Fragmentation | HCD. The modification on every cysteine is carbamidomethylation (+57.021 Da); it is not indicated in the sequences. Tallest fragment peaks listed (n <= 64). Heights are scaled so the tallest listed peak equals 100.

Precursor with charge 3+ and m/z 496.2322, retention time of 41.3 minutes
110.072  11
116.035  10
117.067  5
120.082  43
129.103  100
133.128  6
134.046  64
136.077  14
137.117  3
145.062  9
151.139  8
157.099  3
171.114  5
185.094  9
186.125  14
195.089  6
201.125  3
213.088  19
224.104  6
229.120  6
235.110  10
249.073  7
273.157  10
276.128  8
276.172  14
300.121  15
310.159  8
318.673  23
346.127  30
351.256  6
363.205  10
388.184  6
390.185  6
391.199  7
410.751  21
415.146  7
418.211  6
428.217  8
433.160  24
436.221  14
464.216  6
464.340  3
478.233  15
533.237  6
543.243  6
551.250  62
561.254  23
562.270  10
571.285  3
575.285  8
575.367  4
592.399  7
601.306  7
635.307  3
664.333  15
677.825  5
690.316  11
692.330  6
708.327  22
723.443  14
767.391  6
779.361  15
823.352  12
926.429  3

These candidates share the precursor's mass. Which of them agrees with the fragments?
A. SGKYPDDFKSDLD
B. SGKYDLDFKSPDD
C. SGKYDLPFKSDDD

(B)
Count of matched b and y ions: 4 for A, 17 for B and 9 for C.

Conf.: 99%
Ion assignments:
ion	m/z
y1-H2O	116.035
a2	117.067
Imm-F	120.082
y1	134.046
Imm-Y	136.077
b2	145.062
internal SP-CO	157.099
internal SP	185.094
internal GK	186.125
internal DL-CO	201.125
internal PD	213.088
internal DL	229.120
y2	249.073
b3	273.157
b5++	276.128
internal FK	276.172
internal SPD	300.121
y3	346.127
internal FKS	363.205
b7++	390.185
internal DFK	391.199
y4-H2O	415.146
b4-H2O	418.211
internal KSPD	428.217
y4	433.160
b4	436.221
internal GKYD	464.216
internal DFKS	478.233
b5-H2O	533.237
y5-H2O	543.243
b5	551.250
y5	561.254
b10++	571.285
b6	664.333
y6-H2O	690.316
y6	708.327
b7	779.361
y7	823.352
b8	926.429